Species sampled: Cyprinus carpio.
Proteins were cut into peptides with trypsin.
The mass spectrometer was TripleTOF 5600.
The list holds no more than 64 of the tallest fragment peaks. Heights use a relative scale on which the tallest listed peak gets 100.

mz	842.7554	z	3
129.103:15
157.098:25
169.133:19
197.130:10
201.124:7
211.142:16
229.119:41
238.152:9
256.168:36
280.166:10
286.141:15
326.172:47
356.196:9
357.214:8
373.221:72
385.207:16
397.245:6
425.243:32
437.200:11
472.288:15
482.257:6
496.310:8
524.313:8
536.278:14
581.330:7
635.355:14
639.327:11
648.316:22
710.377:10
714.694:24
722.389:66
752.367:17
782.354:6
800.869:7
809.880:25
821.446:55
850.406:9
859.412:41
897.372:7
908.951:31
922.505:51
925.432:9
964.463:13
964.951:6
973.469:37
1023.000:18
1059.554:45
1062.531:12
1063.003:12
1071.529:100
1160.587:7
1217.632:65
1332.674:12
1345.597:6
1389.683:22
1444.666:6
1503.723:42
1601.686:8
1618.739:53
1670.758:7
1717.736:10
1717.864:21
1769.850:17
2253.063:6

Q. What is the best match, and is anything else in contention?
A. GVVEPVEVVDNGDGTHTVSYVPTR
Assignment confidence: 99%

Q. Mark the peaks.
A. 373.221: y3, 472.288: y4, 635.355: y5, 722.389: y6, 821.446: y7, 922.505: y8, 1059.554: y9, 1217.632: y11, 1332.674: y12, 1389.683: y13, 1503.723: y14, 752.367: y14^2+, 1618.739: y15, 809.880: y15^2+, 859.412: y16^2+, 908.951: y17^2+, 973.469: y18^2+, 1023.000: y19^2+, 1071.529: y20^2+, 157.098: b2, 256.168: b3, 385.207: b4, 482.257: b5, 581.330: b6, 710.377: b7, 356.196: y3-NH3, 800.869: y15-H2O^2+, 850.406: y16-H2O^2+, 964.463: y18-H2O^2+, 964.951: y18-NH3^2+, 1062.531: y20-H2O^2+, 1063.003: y20-NH3^2+, 2253.063: y21-H2O, 238.152: b3-H2O, 129.103: a2, 357.214: a4, 169.133: internal PV-CO, 197.130: internal PV, 201.124: internal TV, 229.119: internal VE, 326.172: internal VEP, 425.243: internal VVEP, 524.313: internal PVEVV

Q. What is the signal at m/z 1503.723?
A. Ion y14 is the peak at m/z 1503.723: the last 14 residues (NGDGTHTVSYVPTR), charge 1+.

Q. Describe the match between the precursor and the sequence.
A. The calculated m/z comes out at 842.7539, for an error of +1.8 ppm.